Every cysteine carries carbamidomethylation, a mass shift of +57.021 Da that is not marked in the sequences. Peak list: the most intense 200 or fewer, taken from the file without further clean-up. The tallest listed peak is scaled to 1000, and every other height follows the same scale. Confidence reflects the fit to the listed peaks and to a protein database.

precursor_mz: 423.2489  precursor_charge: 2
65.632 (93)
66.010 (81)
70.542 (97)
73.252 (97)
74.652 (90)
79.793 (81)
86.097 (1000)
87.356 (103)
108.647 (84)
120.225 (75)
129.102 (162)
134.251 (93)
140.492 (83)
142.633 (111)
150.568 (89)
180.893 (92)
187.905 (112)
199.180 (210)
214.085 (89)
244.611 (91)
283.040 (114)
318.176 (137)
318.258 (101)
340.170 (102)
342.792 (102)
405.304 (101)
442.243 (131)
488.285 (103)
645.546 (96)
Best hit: ILMAVNGK
Certainty: 0.90
Other contenders: n/a
Mods: none | Chemical formula: C37H68N10O10S | Error: -1.0 ppm | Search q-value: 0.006 | Source protein: Membrane-associated progesterone receptor component 1 (PGRMC1, A0A671UIM2) | Position in protein: 78-85 | Protein's organism: Sparus aurata | Neutral mass: 844.483 Da | Order taken from the database: I1-M3, A4-V5, N6-K8
Fragment ions:
86.10 immonium L/I
129.10 y1-H2O
199.18 a2
318.18 y3
488.29 y5

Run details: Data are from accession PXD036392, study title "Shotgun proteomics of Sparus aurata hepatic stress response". Sample source (organism): Sparus aurata. Conditions of this sample: material: liver; trial: hypoxia; time: 48 h. Proteins were cut into peptides with trypsin. The peptides were measured on Q Exactive.